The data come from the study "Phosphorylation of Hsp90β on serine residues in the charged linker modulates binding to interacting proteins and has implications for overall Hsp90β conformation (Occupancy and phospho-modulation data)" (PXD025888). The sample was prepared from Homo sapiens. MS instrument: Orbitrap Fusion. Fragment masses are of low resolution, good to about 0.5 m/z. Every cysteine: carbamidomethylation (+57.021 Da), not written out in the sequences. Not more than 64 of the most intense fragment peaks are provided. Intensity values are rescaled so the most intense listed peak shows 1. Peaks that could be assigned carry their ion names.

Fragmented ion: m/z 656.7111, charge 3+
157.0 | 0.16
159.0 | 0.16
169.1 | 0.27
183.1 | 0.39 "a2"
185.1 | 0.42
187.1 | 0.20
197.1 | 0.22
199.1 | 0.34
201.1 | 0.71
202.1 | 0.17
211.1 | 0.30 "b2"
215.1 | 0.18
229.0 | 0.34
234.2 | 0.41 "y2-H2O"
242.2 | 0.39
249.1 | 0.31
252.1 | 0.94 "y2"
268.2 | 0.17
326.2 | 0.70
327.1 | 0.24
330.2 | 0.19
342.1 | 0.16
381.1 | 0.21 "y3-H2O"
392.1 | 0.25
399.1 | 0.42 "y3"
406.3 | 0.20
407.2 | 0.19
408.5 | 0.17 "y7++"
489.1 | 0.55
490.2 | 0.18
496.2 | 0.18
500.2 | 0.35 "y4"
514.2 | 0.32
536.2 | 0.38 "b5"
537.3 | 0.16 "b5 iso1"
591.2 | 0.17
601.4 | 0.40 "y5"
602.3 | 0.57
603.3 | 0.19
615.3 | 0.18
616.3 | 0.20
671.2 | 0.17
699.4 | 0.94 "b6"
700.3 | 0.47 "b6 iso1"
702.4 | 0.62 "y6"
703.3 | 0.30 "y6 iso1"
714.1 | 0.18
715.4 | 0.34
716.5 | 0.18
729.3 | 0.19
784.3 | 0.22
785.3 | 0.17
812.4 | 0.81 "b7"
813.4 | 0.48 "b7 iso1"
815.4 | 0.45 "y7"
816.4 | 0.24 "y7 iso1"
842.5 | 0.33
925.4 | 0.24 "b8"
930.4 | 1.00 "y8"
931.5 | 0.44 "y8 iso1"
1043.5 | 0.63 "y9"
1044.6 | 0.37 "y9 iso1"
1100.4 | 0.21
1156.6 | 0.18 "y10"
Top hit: PLPVEYLIIDITTTFPK(+8.01) 99%
Precursor mass error: +0.2 ppm
Observed mass: 1967.111 Da
Residues whose order the peaks leave open: P1-L2, P3-E5, P16-K17